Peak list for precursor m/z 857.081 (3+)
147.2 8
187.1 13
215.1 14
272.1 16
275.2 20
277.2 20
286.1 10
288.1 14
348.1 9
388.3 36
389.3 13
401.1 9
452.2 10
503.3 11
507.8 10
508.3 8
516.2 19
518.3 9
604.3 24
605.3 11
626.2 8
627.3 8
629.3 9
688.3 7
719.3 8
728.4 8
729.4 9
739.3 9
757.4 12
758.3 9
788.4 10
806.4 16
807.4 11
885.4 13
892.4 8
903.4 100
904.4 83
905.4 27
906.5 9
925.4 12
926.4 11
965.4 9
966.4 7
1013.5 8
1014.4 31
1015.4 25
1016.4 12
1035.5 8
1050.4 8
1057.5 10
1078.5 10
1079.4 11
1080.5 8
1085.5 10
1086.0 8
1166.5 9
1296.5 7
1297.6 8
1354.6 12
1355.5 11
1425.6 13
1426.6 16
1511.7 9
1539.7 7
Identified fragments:
147.2 → y1 +K
275.2 → y3 +GA
388.3 → y4 +L
503.3 → y5 +D
604.3 → y6 +T
719.3 → y7 +D
806.4 → y8 +S
903.4 → y9 +P
452.2 → y9++
757.4 → y14++
892.4 → y17++ +VGI
1085.5 → y21++
215.1 → b2 +VD
272.1 → b3 +G
401.1 → b4 +E
688.3 → b7 +TGE
1354.6 → b13
1425.6 → b14 +A
788.4 → y8-H2O
885.4 → y9-H2O
1013.5 → y10-H2O
1014.4 → y10-NH3
925.4 → b10-H2O
187.1 → a2
389.3 → y4 M+1
605.3 → y6 M+1
807.4 → y8 M+1
1015.4 → y10-NH3 M+1
1355.5 → b13 M+1
First choice: VDGETGEVVGIFEAIQPSDTDLGAK plus a sodium ion in place of a proton (+21.982 Da), site not determined [0.90]
Source protein: Photosystem II extrinsic protein O (Tery_3917, Q10XS5)
Location: 233-257
Precursor neutral mass: 2568.221 Da

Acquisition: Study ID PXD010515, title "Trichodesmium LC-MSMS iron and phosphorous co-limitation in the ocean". The biological source of the sample is Trichodesmium erythraeum IMS101. Experimental condition: strain: IMS101. The proteins were cleaved with trypsin. Note that the instrument was Orbitrap Fusion. Fragments were measured at unit resolution, so match them within 0.5 m/z.